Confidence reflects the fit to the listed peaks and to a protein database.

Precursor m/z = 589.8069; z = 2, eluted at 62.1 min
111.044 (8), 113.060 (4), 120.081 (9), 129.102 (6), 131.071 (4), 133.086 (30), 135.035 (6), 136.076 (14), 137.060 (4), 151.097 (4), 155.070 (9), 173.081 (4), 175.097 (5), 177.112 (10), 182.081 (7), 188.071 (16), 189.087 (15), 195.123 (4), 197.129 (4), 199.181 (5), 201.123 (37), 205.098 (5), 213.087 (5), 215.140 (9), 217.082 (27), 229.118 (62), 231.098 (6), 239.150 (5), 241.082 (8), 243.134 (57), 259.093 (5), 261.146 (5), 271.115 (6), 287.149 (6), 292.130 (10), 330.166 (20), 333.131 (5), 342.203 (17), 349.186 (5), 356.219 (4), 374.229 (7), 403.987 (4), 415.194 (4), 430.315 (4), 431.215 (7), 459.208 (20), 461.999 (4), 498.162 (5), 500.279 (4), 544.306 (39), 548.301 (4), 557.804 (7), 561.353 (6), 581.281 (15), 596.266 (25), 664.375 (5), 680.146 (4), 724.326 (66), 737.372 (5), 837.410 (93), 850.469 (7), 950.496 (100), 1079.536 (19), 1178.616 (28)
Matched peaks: 182.081 = y1, 596.266 = y4, 724.326 = y5, 837.410 = y6, 950.496 = y7, 1079.536 = y8, 229.118 = b2, 342.203 = b3, 201.123 = a2, 215.140 = EI-CO internal, 243.134 = EI internal, 356.219 = EIL internal, 415.194 = ERE internal, 136.076 = Y immonium
Hits:
#1 VEILQEREY (0.99)
Chemical formula: C52H83N13O18
Monoisotopic mass: 1177.5979 Da
Intensity explained: 54%
Observed mass: 1177.599 Da
Order not fixed by the main ion series: E6-E8

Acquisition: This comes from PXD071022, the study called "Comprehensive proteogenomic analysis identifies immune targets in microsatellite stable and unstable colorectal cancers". The biological material was derived from Homo sapiens. The sample: material: primary tumor tissue (sigmoid colon); clinical group: colon adenocarcinoma; extract: HLA class I peptides (W6/32 immunoprecipitation). The spectra come from peptides that were not subjected to protease digestion. Note that the instrument was Orbitrap Ascend.